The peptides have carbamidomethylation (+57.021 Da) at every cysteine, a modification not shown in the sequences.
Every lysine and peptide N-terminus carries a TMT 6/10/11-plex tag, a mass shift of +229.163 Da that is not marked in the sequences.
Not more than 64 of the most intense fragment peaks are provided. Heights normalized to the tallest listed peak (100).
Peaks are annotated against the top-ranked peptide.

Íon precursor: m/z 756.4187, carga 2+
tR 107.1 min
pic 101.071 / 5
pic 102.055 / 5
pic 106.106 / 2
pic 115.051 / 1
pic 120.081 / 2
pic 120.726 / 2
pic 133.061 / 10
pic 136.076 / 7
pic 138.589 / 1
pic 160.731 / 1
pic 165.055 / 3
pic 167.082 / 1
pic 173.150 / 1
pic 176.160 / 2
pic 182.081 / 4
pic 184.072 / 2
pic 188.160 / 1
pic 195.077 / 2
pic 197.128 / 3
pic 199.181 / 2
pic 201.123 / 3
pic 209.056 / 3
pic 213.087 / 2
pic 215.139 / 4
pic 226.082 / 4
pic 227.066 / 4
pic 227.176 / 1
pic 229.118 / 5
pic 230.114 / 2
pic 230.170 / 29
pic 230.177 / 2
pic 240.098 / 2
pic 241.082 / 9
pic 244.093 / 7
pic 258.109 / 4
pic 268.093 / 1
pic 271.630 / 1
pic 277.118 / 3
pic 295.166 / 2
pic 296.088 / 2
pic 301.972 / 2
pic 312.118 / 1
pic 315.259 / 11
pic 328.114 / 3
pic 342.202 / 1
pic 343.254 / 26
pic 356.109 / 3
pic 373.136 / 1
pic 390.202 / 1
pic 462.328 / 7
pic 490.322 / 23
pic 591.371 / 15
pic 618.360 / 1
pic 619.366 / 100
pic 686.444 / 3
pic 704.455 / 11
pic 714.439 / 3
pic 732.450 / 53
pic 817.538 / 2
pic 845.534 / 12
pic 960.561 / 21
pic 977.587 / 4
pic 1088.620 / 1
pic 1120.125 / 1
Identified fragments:
y1+ +Y	182.08
y2+ +I	295.17
b1+ +L	343.25
b2+ +F	490.32
b3+ +E	619.37
b4+ +L	732.45
b5+ +L	845.53
b6+ +D	960.56
b7+ +Q	1088.62
b4-H2O+	714.44
a1+	315.26
a2+	462.33
a3+	591.37
a4+	704.46
a5+	817.54
int LL-CO	199.18
int LD-CO	201.12
int LL	227.18
int LD	229.12
int QE-CO	230.11
int QE-H2O	240.10
int DQ	244.09
int QE	258.11
int FE	277.12
int LLD	342.20
int DQE	373.14
int FEL	390.20
imm. Q	101.07
imm. E	102.06
imm. F	120.08
imm. Y	136.08
tag ion	230.17
Candidate peptides: {"LFELLDQEIY": "90%"}
PTMs: only the fixed ones
Backbone bonds with an ion: 9 of 9
Precursor neutral mass: 1510.823 Da
Cleavage: one end was not made by the enzyme
Stretches of unproven order: none

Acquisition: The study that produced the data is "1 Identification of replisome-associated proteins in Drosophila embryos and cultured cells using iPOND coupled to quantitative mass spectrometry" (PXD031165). The sample is from Drosophila melanogaster. Sample conditions: material: whole embryos; time: 3-5 h after egg laying (post-MZT); extract: iPOND streptavidin pull-down of EdU-labelled nascent chromatin; multiplexed conditions: EdU pulse and thymidine chase replicates. Digestion enzyme: trypsin. Frag. method: HCD.